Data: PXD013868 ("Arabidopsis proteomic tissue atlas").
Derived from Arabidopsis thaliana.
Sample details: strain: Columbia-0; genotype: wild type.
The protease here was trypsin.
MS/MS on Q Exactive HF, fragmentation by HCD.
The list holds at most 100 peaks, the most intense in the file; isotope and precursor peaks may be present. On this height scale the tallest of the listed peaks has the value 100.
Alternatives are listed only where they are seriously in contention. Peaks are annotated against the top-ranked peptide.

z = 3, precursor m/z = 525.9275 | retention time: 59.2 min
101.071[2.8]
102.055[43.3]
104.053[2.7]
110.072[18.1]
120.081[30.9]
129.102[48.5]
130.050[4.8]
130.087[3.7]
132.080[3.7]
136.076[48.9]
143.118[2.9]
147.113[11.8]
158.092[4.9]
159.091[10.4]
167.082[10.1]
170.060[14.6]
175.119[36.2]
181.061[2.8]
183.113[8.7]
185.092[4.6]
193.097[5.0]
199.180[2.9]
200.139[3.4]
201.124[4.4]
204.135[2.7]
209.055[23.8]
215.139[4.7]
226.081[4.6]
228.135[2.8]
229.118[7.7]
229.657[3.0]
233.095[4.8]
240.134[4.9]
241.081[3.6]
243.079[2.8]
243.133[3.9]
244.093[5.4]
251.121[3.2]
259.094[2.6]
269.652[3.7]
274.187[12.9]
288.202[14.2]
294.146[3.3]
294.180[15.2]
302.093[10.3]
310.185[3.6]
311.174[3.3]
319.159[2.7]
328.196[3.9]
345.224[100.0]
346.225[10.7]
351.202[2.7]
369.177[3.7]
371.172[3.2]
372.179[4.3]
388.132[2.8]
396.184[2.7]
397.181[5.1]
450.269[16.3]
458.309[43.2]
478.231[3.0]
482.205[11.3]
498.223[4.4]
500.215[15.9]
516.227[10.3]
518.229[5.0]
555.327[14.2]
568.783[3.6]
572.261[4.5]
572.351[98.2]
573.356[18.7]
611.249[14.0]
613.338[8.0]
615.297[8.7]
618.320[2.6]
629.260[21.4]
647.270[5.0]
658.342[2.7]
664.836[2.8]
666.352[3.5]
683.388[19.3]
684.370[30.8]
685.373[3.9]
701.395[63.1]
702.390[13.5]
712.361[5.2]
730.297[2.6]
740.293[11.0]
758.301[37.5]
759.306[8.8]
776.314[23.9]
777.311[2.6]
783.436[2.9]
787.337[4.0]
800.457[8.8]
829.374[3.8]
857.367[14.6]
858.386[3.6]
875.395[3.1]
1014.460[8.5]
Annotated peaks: 175.119 = y(1) +R; 288.202 = y(2) +L; 345.224 = y(3) +G; 458.309 = y(4) +L; 229.657 = y(4)^2; 572.351 = y(5) +N; 701.395 = y(6) +E; 351.202 = y(6)^2; 800.457 = y(7) +V; 658.342 = y(11)^2; 518.229 = b(4); 647.270 = b(5) +E; 776.314 = b(6) +E; 158.092 = y(1)-NH3; 328.196 = y(3)-NH3; 555.327 = y(5)-NH3; 683.388 = y(6)-H2O; 684.370 = y(6)-NH3; 783.436 = y(7)-NH3; 243.079 = b(2)-H2O; 371.172 = b(3)-H2O; 500.215 = b(4)-H2O; 629.260 = b(5)-H2O; 758.301 = b(6)-H2O; 857.367 = b(7)-H2O; 102.055 = a(1); 233.095 = a(2); 200.139 = int. NL-CO; 201.124 = int. EV-CO; 226.081 = int. EN-H2O; 228.135 = int. NL; 229.118 = int. EV; 241.081 = int. EE-H2O; 244.093 = int. EN; 259.094 = int. EE; 388.132 = int. EEE; 516.227 = int. KEEE; 104.053 = immonium M; 346.225 = y(3) 13C; 573.356 = y(5) 13C; 685.373 = y(6)-NH3 13C; 759.306 = b(6)-H2O 13C; 777.311 = b(6) 13C
Call: EMKEEEVENLGLR
Estimated confidence: very high
Calculated mass: 1574.7610 Da | Precursor mass error: -0.2 ppm | Explained intensity: 60% | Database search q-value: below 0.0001 | Neutral mass: 1574.761 Da | Order not shown by the fragments: E1-M2, K3-E4